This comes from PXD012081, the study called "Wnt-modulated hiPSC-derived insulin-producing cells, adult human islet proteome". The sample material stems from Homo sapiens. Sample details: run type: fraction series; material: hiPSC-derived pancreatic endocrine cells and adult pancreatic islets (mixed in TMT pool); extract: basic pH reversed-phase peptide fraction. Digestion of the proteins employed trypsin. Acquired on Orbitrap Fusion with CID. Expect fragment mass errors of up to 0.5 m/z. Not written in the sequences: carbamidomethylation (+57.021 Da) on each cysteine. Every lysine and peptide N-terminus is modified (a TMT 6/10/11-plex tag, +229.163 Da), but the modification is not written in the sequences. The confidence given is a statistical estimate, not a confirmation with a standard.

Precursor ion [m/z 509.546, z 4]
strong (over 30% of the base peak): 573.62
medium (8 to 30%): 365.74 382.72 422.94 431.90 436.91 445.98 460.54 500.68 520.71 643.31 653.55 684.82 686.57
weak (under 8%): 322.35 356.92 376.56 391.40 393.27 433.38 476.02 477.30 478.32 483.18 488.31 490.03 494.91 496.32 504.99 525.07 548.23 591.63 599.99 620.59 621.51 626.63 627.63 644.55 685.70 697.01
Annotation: 365.74 [b4(2+)] | 382.72 [y6(3+)] | 393.27 [b1] | 436.91 [b5-H2O(2+)] | 445.98 [b5(2+)] | 460.54 [y4(2+)] | 488.31 [b2-H2O] | 573.62 [y6(2+)] | 643.31 [b3] | 653.55 [y7(2+)] | 697.01 [y8(2+)]
Rank 1: YLHSCPESVKK (99%)
Formula: C83[13C]12H154N19[15N]3O24S
Monoisotopic mass: 2034.1541 Da
Matched intensity: 55%
Backbone bonds with an ion: 5 of 10
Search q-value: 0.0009
Species: Homo sapiens
Precursor neutral mass: 2034.155 Da
Residues the ladder does not order: L2-H3, P6-E7, S8-K11